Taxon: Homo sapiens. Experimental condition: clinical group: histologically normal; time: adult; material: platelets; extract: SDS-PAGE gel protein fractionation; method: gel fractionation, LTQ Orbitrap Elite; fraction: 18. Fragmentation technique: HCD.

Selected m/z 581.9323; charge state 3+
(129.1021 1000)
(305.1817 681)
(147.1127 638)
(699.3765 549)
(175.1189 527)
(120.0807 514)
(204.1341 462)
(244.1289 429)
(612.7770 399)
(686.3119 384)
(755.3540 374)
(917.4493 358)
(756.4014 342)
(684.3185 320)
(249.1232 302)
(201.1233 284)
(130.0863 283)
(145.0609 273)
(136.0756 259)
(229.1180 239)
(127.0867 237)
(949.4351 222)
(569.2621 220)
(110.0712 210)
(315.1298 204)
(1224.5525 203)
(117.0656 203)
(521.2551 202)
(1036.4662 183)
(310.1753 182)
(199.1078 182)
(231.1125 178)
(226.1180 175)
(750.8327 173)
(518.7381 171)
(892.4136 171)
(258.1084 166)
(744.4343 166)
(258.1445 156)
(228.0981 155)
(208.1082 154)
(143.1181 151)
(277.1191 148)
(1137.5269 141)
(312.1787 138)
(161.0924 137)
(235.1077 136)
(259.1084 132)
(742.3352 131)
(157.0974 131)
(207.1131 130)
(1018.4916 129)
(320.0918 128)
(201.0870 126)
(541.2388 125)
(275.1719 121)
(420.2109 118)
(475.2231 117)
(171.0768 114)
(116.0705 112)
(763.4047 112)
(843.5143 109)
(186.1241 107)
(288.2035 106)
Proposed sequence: SGVEFSTSGHAYTDTGK [secure, 99%]
Mods: none; Chemical formula: C74H110N20O29; Calculated mass: 1742.7748 Da; Precursor error: +0.2 ppm; Share of listed intensity explained: 65%; Source protein: Non-selective voltage-gated ion channel VDAC3 (VDAC3, Q9Y277); Species: Homo sapiens; Order not shown by the fragments: S1-G2
Peak assignments: 110.0712: immonium H | 117.0656: a2 | 120.0807: immonium F | 129.1021: y1-H2O | 130.0863: y1-NH3 | 136.0756: immonium Y | 145.0609: b2 | 147.1127: y1 | 157.0974: int. GV | 186.1241: y2-H2O | 201.1233: int. VE-CO | 204.1341: y2 | 207.1131: int. FS-CO | 226.1180: b3-H2O | 229.1180: int. VE | 235.1077: int. FS | 244.1289: b3 | 249.1232: int. EF-CO | 259.1084: int. EF-H2O | 277.1191: int. EF | 305.1817: y3 | 420.2109: y4 | 475.2231: y9(2+) | 518.7381: y10(2+) | 521.2551: y5 | 569.2621: y11(2+) | 612.7770: y12(2+) | 684.3185: y6 | 686.3119: y13(2+) | 750.8327: y14(2+) | 755.3540: y7 | 892.4136: y8 | 949.4351: y9 | 1036.4662: y10 | 1224.5525: y12